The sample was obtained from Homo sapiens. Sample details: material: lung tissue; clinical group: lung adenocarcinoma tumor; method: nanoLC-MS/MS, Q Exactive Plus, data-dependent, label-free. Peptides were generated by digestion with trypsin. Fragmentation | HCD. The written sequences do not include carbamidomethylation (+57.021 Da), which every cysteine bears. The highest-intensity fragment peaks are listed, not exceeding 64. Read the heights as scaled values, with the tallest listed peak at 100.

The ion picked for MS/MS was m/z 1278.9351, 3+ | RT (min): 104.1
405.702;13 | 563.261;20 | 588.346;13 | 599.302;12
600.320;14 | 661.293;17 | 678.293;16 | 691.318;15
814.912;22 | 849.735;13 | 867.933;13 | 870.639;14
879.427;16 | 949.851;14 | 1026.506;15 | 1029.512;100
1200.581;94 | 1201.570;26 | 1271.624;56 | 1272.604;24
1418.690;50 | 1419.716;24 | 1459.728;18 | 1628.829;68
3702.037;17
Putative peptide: SMMQSLSQNPDLAAQMMLNNPLFAGNPQLQEQMR picked at isotope +1
Confidence: 55%
Matched peaks: {"y4": 563.261, "y5": 691.318, "y8": 1029.512, "y10": 1200.581, "y11": 1271.624, "y12": 1418.690, "y14": 1628.829, "y14²⁺": 814.912, "b6": 678.293, "p-H2O³⁺": 1272.604}